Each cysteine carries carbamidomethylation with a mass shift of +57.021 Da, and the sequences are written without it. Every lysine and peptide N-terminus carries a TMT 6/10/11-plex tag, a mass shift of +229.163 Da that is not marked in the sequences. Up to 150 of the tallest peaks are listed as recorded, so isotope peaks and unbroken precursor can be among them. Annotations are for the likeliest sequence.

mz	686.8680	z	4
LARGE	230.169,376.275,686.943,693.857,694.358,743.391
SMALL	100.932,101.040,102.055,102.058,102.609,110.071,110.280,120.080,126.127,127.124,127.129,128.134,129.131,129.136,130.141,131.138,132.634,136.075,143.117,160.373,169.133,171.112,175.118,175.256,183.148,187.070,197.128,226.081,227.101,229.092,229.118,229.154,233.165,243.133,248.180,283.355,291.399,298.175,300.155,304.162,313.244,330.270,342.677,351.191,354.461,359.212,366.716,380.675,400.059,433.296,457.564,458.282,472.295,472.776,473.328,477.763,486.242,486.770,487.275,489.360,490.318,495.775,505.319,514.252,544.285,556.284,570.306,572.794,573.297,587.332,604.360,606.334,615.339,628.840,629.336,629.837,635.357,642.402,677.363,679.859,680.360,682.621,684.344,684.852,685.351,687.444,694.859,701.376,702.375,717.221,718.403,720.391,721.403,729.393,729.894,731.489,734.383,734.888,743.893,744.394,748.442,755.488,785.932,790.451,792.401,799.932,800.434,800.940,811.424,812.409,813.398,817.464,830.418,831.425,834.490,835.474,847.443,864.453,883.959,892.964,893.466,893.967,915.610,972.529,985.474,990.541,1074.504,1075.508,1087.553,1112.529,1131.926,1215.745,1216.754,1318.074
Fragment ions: 376.275 (y1 +K), 490.318 (y2 +N), 604.360 (y3 +N), 718.403 (y4 +N), 847.443 (y5 +E), 359.212 (b1 +E), 472.295 (b2 +L), 635.357 (b3 +Y), 748.442 (b4 +L), 835.474 (b5 +S), 972.529 (b6 +H), 486.770 (b6 2+), 1087.553 (b7 +N(+0.98)), 544.285 (b7 2+), 572.794 (b8 2+ +G), 629.336 (b9 2+ +I), 693.857 (b10 2+ +E), 743.391 (b11 2+ +V), 799.932 (b12 2+ +I), 864.453 (b13 2+ +E), 892.964 (b14 2+ +G), 587.332 (y3-NH3), 701.376 (y4-NH3), 351.191 (y4-NH3 2+), 830.418 (y5-NH3), 817.464 (b5-H2O), 477.763 (b6-H2O 2+), 684.852 (b10-H2O 2+), 734.383 (b11-H2O 2+), 883.959 (b14-H2O 2+), 143.117 (internal GI-CO), 171.112 (internal GI), 187.070 (internal EG), 229.092 (internal NN), 229.118 (internal EV), 243.133 (internal IE), 300.155 (internal GIE), 102.055 (immonium E), 110.071 (immonium H), 136.075 (immonium Y), 230.169 (intact tag), 126.127 (tag reporter), 127.124 (tag reporter), 127.129 (tag reporter), 128.134 (tag reporter), 129.131 (tag reporter), 129.136 (tag reporter), 130.141 (tag reporter), 131.138 (tag reporter), 487.275 (b6 2+ isotope), 573.297 (b8 2+ isotope), 629.837 (b9 2+ isotope), 685.351 (b10-H2O 2+ isotope), 694.358 (b10 2+ isotope), 694.859 (b10 2+ 2nd isotope), 702.375 (y4-NH3 isotope), 734.888 (b11-H2O 2+ isotope), 743.893 (b11 2+ isotope), 744.394 (b11 2+ 2nd isotope), 800.434 (b12 2+ isotope), 800.940 (b12 2+ 2nd isotope), 831.425 (y5-NH3 isotope), 893.466 (b14 2+ isotope), 893.967 (b14 2+ 2nd isotope)
Best hit: ELYLSHN(+0.98)GIEVIEGLENNNK
Estimated probability: 99%
Modifications: deamidation on N7
Monoisotopic mass: 2743.4434 Da
Intensity explained: 66%
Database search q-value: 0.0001
Residues whose order the peaks leave open: none

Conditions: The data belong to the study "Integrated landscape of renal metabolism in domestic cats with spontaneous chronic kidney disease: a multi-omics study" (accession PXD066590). The sample derives from Felis catus. Experimental condition: material: kidney cortex. Digestion: trypsin. What were the spectra measured on? Orbitrap Fusion Lumos.